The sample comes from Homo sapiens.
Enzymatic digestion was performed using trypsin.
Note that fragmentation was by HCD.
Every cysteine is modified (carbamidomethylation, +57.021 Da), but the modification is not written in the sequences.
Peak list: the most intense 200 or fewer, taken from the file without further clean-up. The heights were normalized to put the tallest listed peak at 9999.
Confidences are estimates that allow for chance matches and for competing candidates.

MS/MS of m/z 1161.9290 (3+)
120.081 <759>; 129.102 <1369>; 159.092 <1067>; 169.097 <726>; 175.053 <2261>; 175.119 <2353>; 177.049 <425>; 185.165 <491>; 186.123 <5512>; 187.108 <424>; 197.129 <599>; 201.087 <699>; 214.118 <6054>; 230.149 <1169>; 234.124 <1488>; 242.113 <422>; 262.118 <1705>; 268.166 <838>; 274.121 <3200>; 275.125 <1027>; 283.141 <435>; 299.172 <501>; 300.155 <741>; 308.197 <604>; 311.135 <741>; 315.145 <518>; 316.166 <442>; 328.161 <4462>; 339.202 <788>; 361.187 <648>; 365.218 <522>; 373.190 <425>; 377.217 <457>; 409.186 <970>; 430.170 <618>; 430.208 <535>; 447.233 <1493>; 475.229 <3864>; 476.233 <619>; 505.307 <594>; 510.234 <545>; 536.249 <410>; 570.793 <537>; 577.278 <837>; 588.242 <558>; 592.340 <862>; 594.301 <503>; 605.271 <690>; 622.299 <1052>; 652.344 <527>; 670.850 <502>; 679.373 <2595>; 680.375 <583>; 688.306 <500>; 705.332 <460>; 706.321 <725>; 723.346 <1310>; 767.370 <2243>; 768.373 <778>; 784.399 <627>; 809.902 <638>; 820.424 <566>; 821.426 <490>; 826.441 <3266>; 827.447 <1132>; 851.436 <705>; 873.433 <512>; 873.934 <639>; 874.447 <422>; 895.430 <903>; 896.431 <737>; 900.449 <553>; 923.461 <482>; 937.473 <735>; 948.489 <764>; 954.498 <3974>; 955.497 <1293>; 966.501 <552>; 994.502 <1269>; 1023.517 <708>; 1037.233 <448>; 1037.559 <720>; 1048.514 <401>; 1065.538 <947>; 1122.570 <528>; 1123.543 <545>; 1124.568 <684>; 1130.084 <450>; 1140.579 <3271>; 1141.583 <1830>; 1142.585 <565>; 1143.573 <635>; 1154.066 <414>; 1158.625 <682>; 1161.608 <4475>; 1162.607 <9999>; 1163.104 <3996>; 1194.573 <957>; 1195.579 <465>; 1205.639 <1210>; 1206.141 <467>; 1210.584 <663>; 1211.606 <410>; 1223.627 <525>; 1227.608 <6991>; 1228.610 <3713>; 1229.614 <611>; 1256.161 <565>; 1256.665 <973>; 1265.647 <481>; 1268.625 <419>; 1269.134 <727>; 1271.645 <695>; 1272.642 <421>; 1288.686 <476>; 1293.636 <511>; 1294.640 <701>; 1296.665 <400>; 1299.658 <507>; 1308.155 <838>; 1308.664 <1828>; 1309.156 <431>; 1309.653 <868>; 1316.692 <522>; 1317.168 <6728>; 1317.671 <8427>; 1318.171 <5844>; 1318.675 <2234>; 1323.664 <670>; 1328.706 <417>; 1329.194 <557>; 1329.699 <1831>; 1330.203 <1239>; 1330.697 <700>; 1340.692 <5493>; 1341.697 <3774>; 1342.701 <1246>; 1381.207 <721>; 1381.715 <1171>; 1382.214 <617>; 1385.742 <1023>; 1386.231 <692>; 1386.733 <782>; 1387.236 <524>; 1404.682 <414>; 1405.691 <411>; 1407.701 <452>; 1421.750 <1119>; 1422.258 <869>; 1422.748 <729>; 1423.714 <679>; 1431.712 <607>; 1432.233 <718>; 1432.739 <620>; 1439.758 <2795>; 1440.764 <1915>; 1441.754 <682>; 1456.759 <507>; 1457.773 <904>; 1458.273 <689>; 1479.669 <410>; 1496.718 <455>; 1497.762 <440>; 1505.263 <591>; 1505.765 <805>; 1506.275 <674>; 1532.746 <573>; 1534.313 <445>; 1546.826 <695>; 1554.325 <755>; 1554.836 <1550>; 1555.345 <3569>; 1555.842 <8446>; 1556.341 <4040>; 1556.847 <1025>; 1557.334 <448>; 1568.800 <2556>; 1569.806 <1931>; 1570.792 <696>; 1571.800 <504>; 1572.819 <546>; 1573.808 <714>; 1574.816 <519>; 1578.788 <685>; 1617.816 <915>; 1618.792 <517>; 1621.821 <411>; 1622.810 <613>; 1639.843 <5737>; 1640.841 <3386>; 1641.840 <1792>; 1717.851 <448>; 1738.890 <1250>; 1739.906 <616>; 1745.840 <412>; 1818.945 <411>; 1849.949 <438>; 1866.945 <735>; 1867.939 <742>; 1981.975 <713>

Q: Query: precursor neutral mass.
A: 3482.765 Da, obtained as 3 × (m/z − 1.00728).

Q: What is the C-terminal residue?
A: R, arginine.

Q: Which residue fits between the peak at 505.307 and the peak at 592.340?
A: It works out to 87.033, which fits serine (S) (residue mass 87.032).

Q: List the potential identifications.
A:
1. NVNFFTKPPIGTWDQVAEVLSWQFSSTTKR [high, 99%]

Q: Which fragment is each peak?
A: 120.081 imm F, 159.092 imm W, 175.119 y1+, 186.123 a2+, 201.087 internal AE, 214.118 b2+, 230.149 internal TK, 234.124 internal NF-CO, 262.118 internal NF, 268.166 internal PIG, 299.172 internal QVA, 300.155 internal VAE, 308.197 internal PPI, 311.135 b3-NH3+, 315.145 internal WQ, 328.161 b3+, 361.187 internal VNF, 365.218 internal PPIG, 377.217 internal FTK, 409.186 internal NFF, 430.170 internal WDQ, 447.233 a4+, 475.229 b4+, 476.233 b4+ 13C, 505.307 y4+, 510.234 internal NFFT, 570.793 y9++, 592.340 y5+, 594.301 a5+, 605.271 b5-NH3+, 622.299 b5+, 652.344 internal PPIGTW, 670.850 y11++, 679.373 y6+, 680.375 y6+ 13C, 705.332 b6-H2O+, 706.321 b6-NH3+, 723.346 b6+, 820.424 y14++, 826.441 y7+, 827.447 y7+ 13C, 851.436 b7+, 873.433 b15++, 873.934 b15++ 13C, 937.473 y8-NH3+, 948.489 b8+, 954.498 y8+, 955.497 y8+ 13C, 1122.570 y9-H2O+, 1123.543 y9-NH3+, 1140.579 y9+, 1141.583 y9+ 13C, 1142.585 y9+ 13C2, 1158.625 b10+, 1210.584 y10-NH3+, 1211.606 y21-NH3++, 1227.608 y10+, 1228.610 y10+ 13C, 1229.614 y10+ 13C2, 1265.647 b22++, 1268.625 y22++, 1269.134 y22++ 13C, 1299.658 b12-NH3+, 1308.155 y23-H2O++, 1308.664 y23-NH3++, 1309.156 y23-NH3++ 13C, 1309.653 y23-NH3++ 13C2, 1316.692 b12+, 1317.168 y23++, 1317.671 y23++ 13C, 1318.171 y23++ 13C2, 1318.675 y23++ 13C3, 1323.664 y11-NH3+, 1340.692 y11+, 1341.697 y11+ 13C, 1342.701 y11+ 13C2, 1381.207 y24++, 1381.715 y24++ 13C, 1382.214 y24++ 13C2, 1421.750 y12-H2O+, 1422.748 y12-H2O+ 13C, 1439.758 y12+, 1440.764 y12+ 13C, 1505.263 y26++, 1505.765 y26++ 13C, 1506.275 y26++ 13C2, 1568.800 y13+, 1569.806 y13+ 13C, 1578.788 y27++, 1617.816 b14+, 1621.821 y14-H2O+, 1622.810 y14-NH3+, 1639.843 y14+, 1640.841 y14+ 13C, 1641.840 y14+ 13C2, 1738.890 y15+, 1739.906 y15+ 13C, 1745.840 b15+, 1849.949 y16-NH3+, 1866.945 y16+, 1867.939 y16+ 13C, 1981.975 y17+

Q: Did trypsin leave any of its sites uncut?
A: 1 found, after K29.